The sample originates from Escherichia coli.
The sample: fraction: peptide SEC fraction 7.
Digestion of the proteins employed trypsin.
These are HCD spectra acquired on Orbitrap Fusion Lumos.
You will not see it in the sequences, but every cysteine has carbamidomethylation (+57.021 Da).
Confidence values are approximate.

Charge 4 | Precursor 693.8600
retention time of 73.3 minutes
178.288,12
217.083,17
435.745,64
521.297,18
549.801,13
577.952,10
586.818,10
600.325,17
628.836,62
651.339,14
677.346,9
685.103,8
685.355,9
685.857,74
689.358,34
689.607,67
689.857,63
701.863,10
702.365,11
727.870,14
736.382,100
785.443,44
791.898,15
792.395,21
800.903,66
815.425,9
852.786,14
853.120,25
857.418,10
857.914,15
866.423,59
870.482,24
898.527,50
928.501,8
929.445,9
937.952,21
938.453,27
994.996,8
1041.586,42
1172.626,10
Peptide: TDLDKLVIE[Methyl]METNGTIDPEEAIRR
P(correct): 0.40
Other candidates: something else, probability 0.60
Fragment matches:
178.288,12 = none
217.083,17 = b2
435.745,64 = y7^2
521.297,18 = b9^2
549.801,13 = y9^2
577.952,10 = y15^3
586.818,10 = b10^2
600.325,17 = y10^2
628.836,62 = y11^2
651.339,14 = b11^2
677.346,9 = y12-NH3^2
685.103,8 = none
685.355,9 = none
685.857,74 = y12^2
689.358,34 = p-H2O^4
689.607,67 = p-NH3^4
689.857,63 = p-NH3^4 iso1
701.863,10 = b12^2
702.365,11 = b12^2 iso1
727.870,14 = y13-NH3^2
736.382,100 = y13^2
785.443,44 = b7
791.898,15 = y14-H2O^2
792.395,21 = y14-NH3^2
800.903,66 = y14^2
815.425,9 = none
852.786,14 = y22^3
853.120,25 = y22^3 iso1
857.418,10 = y15-H2O^2
857.914,15 = y15-NH3^2
866.423,59 = y15^2
870.482,24 = y7
898.527,50 = b8
928.501,8 = none
929.445,9 = y16-NH3^2
937.952,21 = y16^2
938.453,27 = y16^2 iso1
994.996,8 = none
1041.586,42 = b9
1172.626,10 = b10